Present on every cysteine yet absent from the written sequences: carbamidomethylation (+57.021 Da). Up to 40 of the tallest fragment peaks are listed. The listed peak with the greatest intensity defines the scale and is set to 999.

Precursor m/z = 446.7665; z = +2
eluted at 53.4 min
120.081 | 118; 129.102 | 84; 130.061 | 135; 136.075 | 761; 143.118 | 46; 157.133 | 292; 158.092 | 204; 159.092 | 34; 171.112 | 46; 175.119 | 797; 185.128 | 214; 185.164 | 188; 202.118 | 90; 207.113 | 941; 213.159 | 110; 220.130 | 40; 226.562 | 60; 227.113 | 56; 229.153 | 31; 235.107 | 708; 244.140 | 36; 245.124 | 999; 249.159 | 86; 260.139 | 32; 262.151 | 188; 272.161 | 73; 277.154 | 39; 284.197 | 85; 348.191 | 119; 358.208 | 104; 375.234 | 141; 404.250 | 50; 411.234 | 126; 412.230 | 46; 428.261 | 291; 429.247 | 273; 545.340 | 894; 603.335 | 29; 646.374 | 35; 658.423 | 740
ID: AYIVAISR
Conf.: 98%
Next best: none
Mods: none
Formula: C41H69N11O11
Monoisotopic mass: 891.5178 Da
Error: +0.7 ppm
Bond coverage: 5 of 7
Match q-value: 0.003
Source protein: Glutamate dehydrogenase (Ferpe_1357, H9UD41)
Protein positions: 407-414
Neutral mass: 891.518 Da
Cleavage: one end was not made by the enzyme
Ion assignments: 136.075 (Imm-Y) | 143.118 (VA-CO internal) | 157.133 (AI-CO internal) | 158.092 (y1-NH3) | 171.112 (VA internal) | 175.119 (y1) | 185.128 (AI internal) | 185.164 (IV-CO internal) | 207.113 (a2) | 213.159 (IV internal) | 235.107 (b2) | 244.140 (y2-H2O) | 245.124 (y2-NH3) | 249.159 (YI-CO internal) | 262.151 (y2) | 272.161 (AIS internal) | 277.154 (YI internal) | 284.197 (IVA internal) | 348.191 (b3) | 358.208 (y3-NH3) | 375.234 (y3) | 428.261 (y4-H2O) | 429.247 (b4-H2O) | 545.340 (y5) | 658.423 (y6)

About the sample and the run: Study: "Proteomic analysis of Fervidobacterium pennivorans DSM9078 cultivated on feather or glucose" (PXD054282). Sampled organism(s): Fervidobacterium pennivorans DSM 9078. The sample: strain: DSM 9078; genome: CP003260. Digestion protease: trypsin. The measurements were made on Orbitrap Exploris 480.